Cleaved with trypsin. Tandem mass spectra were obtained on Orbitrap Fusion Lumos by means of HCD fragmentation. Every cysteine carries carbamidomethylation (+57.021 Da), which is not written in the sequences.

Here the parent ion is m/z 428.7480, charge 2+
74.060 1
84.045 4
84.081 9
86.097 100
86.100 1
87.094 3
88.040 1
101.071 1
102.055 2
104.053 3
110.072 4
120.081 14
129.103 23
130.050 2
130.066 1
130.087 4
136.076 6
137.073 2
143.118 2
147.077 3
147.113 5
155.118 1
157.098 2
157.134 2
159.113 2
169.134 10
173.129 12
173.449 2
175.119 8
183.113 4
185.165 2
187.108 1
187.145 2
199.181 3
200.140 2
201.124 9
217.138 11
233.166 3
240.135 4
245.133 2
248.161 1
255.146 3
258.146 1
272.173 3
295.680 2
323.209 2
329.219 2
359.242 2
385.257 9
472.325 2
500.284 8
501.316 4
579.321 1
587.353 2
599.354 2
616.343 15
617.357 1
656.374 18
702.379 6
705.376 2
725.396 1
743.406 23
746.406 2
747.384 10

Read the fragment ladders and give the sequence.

The precursor, m/z 428.7480 with charge state 2+, has neutral mass 855.481 Da.

Take water plus a proton (19.018) as the start and read the y series from the C-terminus:
y1 175.119: +156.101 = R
y2 272.173: +97.054 = P
y3 385.257: +113.084 = L/I
y4 500.284: +115.027 = D
y5 599.354: +99.070 = V
y6 656.374: +57.020 = G
y7 743.406: +87.032 = S
Taking the last y ion from MH+ leaves 113.08 = L/I

Start at 1.007 (a proton) and follow the b series from the N-terminus:
b2 201.124: +200.117 = possibly L/I + S, or T + V (order not shown)
b3 258.146: +57.022 = G

The matched sequence, ISGVDLPR, has a theoretical mass of 855.481 Da. The masses do not tell L from I, so that choice is not read from the ladders.

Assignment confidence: very high
What each peak is:
m/z 86.10: imm(L/I)
m/z 129.10: int GV-CO
m/z 743.41: y7
m/z 656.37: y6
m/z 173.13: a2
m/z 385.26: y3
m/z 201.12: b2
m/z 500.28: y4
m/z 175.12: y1
m/z 183.11: b2-H2O
m/z 240.14: b3-H2O
m/z 255.15: y2-NH3
m/z 272.17: y2
m/z 157.10: int GV
m/z 599.35: y5
m/z 258.15: b3
m/z 725.40: y7-H2O
m/z 88.04: imm(D)